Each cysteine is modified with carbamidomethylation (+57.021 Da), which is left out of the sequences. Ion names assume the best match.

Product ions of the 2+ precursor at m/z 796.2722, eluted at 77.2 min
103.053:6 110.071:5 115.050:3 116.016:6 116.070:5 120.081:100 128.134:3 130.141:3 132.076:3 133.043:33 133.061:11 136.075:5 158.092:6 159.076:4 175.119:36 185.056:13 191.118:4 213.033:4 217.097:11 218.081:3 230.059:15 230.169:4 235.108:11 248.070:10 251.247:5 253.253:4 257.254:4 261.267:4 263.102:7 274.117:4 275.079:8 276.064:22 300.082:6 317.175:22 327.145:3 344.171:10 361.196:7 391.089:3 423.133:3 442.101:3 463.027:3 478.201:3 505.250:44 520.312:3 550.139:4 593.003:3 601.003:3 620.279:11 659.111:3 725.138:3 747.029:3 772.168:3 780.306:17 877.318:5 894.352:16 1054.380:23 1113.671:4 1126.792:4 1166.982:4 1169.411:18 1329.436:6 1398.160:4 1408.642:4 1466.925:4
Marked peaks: 120.081 Imm-F | 505.250 y4 | 175.119 y1 | 133.043 Imm-C(cam) | 1054.380 y8 | 276.064 int DC | 1169.411 y9 | 780.306 y6 | 894.352 y7 | 235.108 a2 | 620.279 y5 | 248.070 int DC-CO | 344.171 y2-NH3 | 275.079 int CN | 263.102 b2 | 361.196 y2 | 158.092 y1-NH3 | 1329.436 y10 | 877.318 y7-NH3 | 550.139 int CDCN | 274.117 int SW | 423.133 b3 | 391.089 int DCD
Assignment: FDCDCNCDGSWR (very high)
Chemical formula: C62H86N20O24S3 | Calculated monoisotopic mass: 1590.5286 Da | Matched intensity: 66% | Protein's organism: Mytilus galloprovincialis | Measured neutral mass: 1590.530 Da | Residues whose order the peaks leave open: F1-D2, G9-S10

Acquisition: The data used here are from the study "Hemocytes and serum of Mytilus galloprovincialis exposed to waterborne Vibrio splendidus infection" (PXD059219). Taxonomy: Mytilus galloprovincialis. Sample details: run type: fraction series; material: hemocytes; tmt mix: 5 control and 5 Vibrio splendidus infected pools; fraction: high pH fraction 1. The sample was digested using trypsin. Measured on LTQ Orbitrap Elite.